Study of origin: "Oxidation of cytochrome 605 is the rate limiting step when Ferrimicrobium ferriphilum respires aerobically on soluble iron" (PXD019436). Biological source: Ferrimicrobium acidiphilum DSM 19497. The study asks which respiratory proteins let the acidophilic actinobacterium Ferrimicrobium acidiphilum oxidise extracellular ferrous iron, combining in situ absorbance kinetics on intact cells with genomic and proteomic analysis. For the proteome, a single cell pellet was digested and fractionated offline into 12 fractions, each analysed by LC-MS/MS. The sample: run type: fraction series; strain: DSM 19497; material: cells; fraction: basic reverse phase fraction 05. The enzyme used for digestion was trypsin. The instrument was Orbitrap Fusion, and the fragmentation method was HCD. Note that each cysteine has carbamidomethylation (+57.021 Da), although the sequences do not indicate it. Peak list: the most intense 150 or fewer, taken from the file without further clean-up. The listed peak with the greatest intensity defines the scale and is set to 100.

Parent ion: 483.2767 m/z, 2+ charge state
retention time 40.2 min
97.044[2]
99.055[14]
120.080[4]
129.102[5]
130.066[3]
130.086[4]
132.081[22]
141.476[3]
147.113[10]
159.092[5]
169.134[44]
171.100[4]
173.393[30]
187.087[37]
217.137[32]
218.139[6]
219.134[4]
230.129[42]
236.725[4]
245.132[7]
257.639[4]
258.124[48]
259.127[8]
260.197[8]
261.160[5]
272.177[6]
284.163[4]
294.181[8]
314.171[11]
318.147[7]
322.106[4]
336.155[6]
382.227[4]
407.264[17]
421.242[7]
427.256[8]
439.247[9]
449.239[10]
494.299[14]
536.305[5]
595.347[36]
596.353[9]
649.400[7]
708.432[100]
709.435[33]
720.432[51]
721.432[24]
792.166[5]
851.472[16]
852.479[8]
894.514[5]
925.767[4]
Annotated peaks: y1+ +K at 147.113; y2+ +L at 260.197; y3+ +F at 407.264; y4+ +S at 494.299; y5+ +T at 595.347; y6+ +I at 708.432; y7+ +W at 894.514; b2+ +AW at 258.124; y1-H2O+ at 129.102; y1-NH3+ at 130.086; y7-NH3++ at 439.247; a2+ at 230.129; int FL at 261.160; int TSF-H2O at 318.147; int TSF at 336.155; int ITSF at 449.239; immonium F at 120.080; immonium W at 159.092; b2+ isotope at 259.127; y5+ isotope at 596.353; y6+ isotope at 709.435
Match: AWITSFLK, 99%
Modified residues: none | Chemical formula: C48H72N10O11 | Theoretical neutral mass: 964.5382 Da | Explained intensity: 50% | Backbone bonds with an ion: 7 of 7 | Source protein: Periplasmic oligopeptide-binding protein (oppA, A0A0D8FXN5) | Location: 383-390 | Specificity: one end was not made by the enzyme | Order taken from the database: none